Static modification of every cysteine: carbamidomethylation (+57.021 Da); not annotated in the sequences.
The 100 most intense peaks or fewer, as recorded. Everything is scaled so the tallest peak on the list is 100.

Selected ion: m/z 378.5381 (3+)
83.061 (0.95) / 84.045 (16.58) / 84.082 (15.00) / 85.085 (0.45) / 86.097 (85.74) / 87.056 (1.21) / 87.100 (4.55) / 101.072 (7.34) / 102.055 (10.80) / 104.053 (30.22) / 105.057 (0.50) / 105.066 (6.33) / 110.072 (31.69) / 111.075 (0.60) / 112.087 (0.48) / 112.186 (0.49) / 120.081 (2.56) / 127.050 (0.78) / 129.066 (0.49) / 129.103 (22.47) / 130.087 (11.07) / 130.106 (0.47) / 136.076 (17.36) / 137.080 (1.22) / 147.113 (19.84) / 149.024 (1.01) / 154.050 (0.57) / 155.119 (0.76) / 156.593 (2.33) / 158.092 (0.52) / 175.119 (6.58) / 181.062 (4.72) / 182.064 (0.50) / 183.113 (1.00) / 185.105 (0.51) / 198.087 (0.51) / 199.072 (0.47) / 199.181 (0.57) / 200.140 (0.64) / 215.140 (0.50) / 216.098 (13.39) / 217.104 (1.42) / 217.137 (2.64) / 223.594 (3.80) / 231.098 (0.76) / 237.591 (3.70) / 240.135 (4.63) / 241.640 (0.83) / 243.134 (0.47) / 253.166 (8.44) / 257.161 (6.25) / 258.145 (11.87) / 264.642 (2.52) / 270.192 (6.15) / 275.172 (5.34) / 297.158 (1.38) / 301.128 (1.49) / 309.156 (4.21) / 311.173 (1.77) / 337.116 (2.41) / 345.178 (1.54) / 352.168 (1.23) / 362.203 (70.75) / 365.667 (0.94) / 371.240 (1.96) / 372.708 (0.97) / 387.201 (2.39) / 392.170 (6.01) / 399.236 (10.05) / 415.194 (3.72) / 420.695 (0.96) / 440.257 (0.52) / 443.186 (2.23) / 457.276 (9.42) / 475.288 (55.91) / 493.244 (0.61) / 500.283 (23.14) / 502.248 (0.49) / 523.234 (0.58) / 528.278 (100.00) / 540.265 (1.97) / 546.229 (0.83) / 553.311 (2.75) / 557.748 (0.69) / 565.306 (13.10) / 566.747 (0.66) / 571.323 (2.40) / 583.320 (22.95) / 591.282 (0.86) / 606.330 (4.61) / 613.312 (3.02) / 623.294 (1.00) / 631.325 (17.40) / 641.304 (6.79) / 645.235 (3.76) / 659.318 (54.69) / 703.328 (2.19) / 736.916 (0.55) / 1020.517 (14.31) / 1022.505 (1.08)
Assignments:
147.113,y1 +K
275.172,y2 +Q
362.203,y3 +S
475.288,y4 +L
606.330,y5 +M
1020.517,y8 +REE
270.192,b2 +IR
399.236,b3 +E
528.278,b4 +E
264.642,b4²⁺
659.318,b5 +M
129.103,y1-H2O
130.087,y1-NH3
257.161,y2-H2O
258.145,y2-NH3
345.178,y3-NH3
457.276,y4-H2O
502.248,y8-NH3²⁺
253.166,b2-NH3
641.304,b5-H2O
371.240,a3
500.283,a4
631.325,a5
198.087,int(SQ-H2O)
216.098,int(SQ)
415.194,int(REE)
84.045,imm E-H2O
84.082,imm K-NH3
86.097,imm L/I
101.072,imm Q
102.055,imm E
104.053,imm M
112.087,imm R-NH3
85.085,imm K-NH3 iso1
87.100,imm L/I iso1
105.057,imm M iso1
130.106,y1-H2O iso1
217.104,int(SQ) iso1
Ranking:
#1 IREEMLSQK - secure, 99%
Elemental formula: C47H84N14O16S; Calculated monoisotopic mass: 1132.5910 Da; Precursor error: +1.3 ppm; Matched intensity: 78%; Source protein: Protein translocase subunit SecF (secF, O26073); Order taken from the database: none

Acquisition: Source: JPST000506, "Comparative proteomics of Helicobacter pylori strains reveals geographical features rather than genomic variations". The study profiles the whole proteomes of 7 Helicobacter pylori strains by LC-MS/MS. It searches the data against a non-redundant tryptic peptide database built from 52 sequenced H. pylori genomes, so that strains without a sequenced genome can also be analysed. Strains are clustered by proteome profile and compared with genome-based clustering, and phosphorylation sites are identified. Sample conditions: organism: Helicobacter pylori. The proteins were cleaved with trypsin.